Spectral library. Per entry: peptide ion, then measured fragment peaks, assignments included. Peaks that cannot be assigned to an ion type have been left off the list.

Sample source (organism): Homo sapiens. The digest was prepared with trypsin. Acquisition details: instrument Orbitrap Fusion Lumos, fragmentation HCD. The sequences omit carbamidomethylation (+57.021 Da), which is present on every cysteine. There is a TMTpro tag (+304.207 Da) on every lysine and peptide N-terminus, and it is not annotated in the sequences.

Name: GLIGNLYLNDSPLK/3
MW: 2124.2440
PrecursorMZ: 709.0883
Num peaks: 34
136.075 56 immonium Y
172.071 7 int GN
228.134 5 int NL
230.077 7 int ND
285.155 3 int IGN
299.098 3 int NDS-18
305.214 11 whole tag
317.108 5 int NDS
331.232 16 y3^2
343.160 6 int LND
362.235 7 b1
447.325 4 a2
451.320 69 y1
475.320 29 b2
506.222 3 int YLND
560.408 3 a3
564.404 20 y2
588.404 35 b3
645.425 17 b4
661.456 70 y3
731.475 5 a5
748.488 21 y4
759.468 100 b5
844.557 9 a6
863.514 11 y5
872.552 61 b6
977.558 12 y6
1007.621 5 a7
1035.615 22 b7
1073.623 3 y7-17
1090.644 5 y7
1148.697 3 b8
1149.703 3 b8 isotope
1377.770 3 b10
Estimated probability: 99%